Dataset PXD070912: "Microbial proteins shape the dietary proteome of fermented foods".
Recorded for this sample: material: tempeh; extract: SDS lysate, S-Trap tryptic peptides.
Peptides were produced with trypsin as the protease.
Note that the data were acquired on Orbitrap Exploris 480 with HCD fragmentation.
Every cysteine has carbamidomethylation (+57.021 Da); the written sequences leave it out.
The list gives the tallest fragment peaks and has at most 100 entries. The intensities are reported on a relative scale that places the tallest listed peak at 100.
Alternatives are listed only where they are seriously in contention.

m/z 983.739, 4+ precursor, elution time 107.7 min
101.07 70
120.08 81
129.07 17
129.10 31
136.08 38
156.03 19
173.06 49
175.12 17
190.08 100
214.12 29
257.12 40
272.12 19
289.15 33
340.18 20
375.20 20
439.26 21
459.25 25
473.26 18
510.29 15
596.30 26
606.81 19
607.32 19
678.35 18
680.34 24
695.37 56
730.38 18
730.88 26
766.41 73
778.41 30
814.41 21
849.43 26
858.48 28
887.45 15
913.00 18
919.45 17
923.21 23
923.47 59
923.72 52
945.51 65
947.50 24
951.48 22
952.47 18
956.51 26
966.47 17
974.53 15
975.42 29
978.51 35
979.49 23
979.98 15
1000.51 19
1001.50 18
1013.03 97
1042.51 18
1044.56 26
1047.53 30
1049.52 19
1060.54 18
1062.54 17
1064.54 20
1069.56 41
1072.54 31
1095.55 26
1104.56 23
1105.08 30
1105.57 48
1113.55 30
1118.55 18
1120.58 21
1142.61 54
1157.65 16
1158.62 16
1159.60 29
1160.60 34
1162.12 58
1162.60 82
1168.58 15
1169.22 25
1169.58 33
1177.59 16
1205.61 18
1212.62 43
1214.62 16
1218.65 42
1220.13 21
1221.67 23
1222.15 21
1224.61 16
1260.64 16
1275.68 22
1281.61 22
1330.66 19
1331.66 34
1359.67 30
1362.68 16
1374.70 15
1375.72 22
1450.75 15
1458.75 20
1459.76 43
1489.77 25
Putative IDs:
#1 AGQPIEVAPSYVFLASNQCSSYITGQVLHPNGGTVVNG (highly likely, 90%)
Chemical formula: C173H267N47O56S
Matched intensity: 32%
Bonds covered: 12 of 37
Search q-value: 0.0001
Fragment annotation: {"190.08": "y2+", "289.15": "y3+", "814.41": "y9+", "1064.54": "y11+", "129.07": "b2+", "257.12": "b3+", "596.30": "b6+", "695.37": "b7+", "766.41": "b8+", "1113.55": "b11+", "1212.62": "b12+", "1359.67": "b13+", "173.06": "y2-NH3+", "272.12": "y3-NH3+", "1047.53": "y11-NH3+", "1330.66": "y14-H2O+", "1331.66": "y14-NH3+", "678.35": "b7-NH3+", "1095.55": "b11-H2O+", "101.07": "a2+", "979.49": "precursor-NH3++++", "340.18": "internal PIE", "439.26": "internal PIEV", "510.29": "internal PIEVA", "120.08": "immonium F", "136.08": "immonium Y"}
Further peaks fit a co-eluting peptide: NFLAGSKDNVISQIPSQVQELAFPGSAK [z=3] - b3+ 375.20, y5+ 459.25, b13+ 1374.70, y14+ 1458.75